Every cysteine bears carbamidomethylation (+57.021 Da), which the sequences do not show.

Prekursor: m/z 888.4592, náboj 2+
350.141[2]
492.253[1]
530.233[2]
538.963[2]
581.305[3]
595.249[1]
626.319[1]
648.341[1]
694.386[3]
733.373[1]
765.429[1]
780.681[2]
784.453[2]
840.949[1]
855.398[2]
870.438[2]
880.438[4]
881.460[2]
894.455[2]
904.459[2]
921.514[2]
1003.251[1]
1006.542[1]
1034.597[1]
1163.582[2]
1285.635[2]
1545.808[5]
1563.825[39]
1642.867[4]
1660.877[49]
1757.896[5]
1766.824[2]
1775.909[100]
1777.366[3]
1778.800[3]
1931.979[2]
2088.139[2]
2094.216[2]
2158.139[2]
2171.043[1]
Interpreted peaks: 581.31 is y5 | 694.39 is y6 | 921.51 is y8 | 1034.60 is y9 | 1563.83 is y14 | 1660.88 is y15 | 350.14 is b3 | 595.25 is b6 | 855.40 is b8 | 1545.81 is y14-H2O | 1642.87 is y15-H2O | 1775.91 is parent
Proposed peptide: DPHSSAFLNLIGYVSR
Chance of being right: 0.99
Formula: C80H122N22O24 | Monoisotopic mass: 1774.9002 Da | Error: +2.0 ppm | Share of listed intensity explained: 80% | Backbone bonds with an ion: 8 of 15 | From protein: Biliverdin reductase A (Blvra, Q9CY64) | Residues: 29-44 | Species: Mus musculus | Precursor neutral mass: 1774.904 Da

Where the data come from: Sample organism: Mus musculus. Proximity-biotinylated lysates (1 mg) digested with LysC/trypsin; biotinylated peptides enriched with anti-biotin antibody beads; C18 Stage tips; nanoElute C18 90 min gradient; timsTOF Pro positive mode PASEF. Recorded for this sample: treatment: proximity-dependent biotinylation of Lima1 interactors; extract: anti-biotin antibody enrichment of biotinylated peptides. The sample was digested using trypsin. The measurements were made on timsTOF Pro. Fragment peaks have been charge-reduced to 1+ wherever their charge could be determined.